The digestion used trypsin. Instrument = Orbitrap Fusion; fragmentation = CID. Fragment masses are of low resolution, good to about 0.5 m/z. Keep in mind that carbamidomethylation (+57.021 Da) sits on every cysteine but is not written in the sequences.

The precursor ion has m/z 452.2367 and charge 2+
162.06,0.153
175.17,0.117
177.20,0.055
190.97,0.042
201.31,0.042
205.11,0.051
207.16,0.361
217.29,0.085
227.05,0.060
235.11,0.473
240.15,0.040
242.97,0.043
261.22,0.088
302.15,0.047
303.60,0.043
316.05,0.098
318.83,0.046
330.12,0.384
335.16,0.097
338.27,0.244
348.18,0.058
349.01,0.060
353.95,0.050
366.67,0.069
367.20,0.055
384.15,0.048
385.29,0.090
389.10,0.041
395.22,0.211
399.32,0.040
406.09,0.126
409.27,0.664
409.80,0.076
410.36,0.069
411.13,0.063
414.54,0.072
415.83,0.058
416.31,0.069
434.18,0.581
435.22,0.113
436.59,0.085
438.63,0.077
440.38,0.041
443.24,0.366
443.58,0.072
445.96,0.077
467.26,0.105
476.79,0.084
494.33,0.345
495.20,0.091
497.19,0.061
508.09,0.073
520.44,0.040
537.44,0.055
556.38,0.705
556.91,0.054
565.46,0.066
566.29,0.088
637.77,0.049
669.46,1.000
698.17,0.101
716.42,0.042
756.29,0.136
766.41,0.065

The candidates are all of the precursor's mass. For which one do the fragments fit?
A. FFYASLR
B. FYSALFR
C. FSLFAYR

(C)

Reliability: 99%
Annotation:
175.17  y1
207.16  a2
217.29  b2-18
235.11  b2
335.16  y5^2+
338.27  y2
348.18  b3
409.27  y3
443.24  parent-18^2+
467.26  a4
556.38  y4
566.29  b5
669.46  y5